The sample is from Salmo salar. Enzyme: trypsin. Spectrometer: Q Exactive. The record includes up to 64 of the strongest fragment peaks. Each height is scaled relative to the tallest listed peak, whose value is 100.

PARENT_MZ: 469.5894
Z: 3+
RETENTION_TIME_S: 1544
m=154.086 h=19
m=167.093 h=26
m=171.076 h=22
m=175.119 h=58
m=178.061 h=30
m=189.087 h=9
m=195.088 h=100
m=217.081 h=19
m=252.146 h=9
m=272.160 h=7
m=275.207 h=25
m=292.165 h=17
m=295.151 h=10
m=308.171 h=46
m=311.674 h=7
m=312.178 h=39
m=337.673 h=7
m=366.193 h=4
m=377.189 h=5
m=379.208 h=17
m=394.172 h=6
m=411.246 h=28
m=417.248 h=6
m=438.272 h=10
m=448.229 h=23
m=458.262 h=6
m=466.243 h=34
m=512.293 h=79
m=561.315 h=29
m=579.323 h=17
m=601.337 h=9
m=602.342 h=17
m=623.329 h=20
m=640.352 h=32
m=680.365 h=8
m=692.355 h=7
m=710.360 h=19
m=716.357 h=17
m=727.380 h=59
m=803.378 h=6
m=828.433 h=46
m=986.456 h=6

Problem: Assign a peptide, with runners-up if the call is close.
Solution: GHLASITSQTVHR (secure)

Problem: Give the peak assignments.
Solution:
* 175.119 = y1
* 312.178 = y2
* 411.246 = y3
* 512.293 = y4
* 640.352 = y5
* 727.380 = y6
* 828.433 = y7
* 195.088 = b2
* 308.171 = b3
* 379.208 = b4
* 466.243 = b5
* 579.323 = b6
* 680.365 = b7
* 295.151 = y2-17
* 623.329 = y5-17
* 311.674 = y5-18^2
* 710.360 = y6-17
* 561.315 = b6-18
* 167.093 = a2
* 171.076 = internal TS-18
* 189.087 = internal TS
* 272.160 = internal LAS
Another precursor seems to contribute: KITDETDYYKK, 3+, precursor 468.57. Ions: y2 275.207, y3 438.272, b4 458.262, y4 601.337, y5 716.357, b7 803.378